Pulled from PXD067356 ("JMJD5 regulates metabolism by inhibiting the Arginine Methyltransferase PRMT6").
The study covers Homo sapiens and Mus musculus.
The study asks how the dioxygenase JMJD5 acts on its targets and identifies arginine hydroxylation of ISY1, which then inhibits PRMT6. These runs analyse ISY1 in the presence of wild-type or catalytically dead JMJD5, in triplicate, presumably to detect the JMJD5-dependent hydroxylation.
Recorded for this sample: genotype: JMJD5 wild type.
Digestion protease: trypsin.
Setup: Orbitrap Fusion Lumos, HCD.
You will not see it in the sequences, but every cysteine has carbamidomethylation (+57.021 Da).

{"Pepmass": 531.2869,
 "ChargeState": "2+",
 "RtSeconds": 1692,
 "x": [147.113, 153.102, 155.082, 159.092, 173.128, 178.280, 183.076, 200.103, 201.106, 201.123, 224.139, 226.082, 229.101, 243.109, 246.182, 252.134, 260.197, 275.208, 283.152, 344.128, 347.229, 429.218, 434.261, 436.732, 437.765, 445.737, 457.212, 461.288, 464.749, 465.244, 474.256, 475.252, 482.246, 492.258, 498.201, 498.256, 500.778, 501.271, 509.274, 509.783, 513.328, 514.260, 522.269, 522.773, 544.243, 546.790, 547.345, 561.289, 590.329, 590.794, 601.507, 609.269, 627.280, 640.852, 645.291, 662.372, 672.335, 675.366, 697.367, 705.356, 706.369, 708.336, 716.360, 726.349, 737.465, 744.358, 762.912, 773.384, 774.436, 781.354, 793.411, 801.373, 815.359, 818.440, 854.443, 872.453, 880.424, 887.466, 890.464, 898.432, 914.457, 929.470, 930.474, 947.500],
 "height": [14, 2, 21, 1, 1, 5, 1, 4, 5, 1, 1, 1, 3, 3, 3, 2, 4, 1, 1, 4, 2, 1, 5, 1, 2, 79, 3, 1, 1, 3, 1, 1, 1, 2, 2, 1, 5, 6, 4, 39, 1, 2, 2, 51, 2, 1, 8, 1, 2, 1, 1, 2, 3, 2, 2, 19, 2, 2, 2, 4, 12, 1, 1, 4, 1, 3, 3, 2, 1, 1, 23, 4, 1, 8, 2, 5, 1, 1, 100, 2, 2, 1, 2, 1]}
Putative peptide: (+43.01)-KPMDLSTVK
Probability correct: 90%
Calculated monoisotopic mass: 1060.5587 Da
Error: +0.5 ppm
Share of listed intensity explained: 63%
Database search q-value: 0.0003
Measured neutral mass: 1060.559 Da
Labelled peaks: 147.113 (y1) | 173.128 (internal LS-CO) | 201.106 (internal PM-CO) | 201.123 (internal LS) | 229.101 (internal PM) | 246.182 (y2) | 252.134 (b2-NH3) | 344.128 (internal PMD) | 347.229 (y3) | 434.261 (y4) | 436.732 (y8-H2O^2) | 445.737 (y8^2) | 457.212 (internal PMDL) | 498.201 (b4-NH3) | 522.773 (prec-NH3^2) | 544.243 (internal PMDLS) | 547.345 (y5) | 645.291 (internal PMDLST) | 662.372 (y6) | 793.411 (y7) | 872.453 (y8-H2O) | 890.464 (y8) | 898.432 (b8-NH3)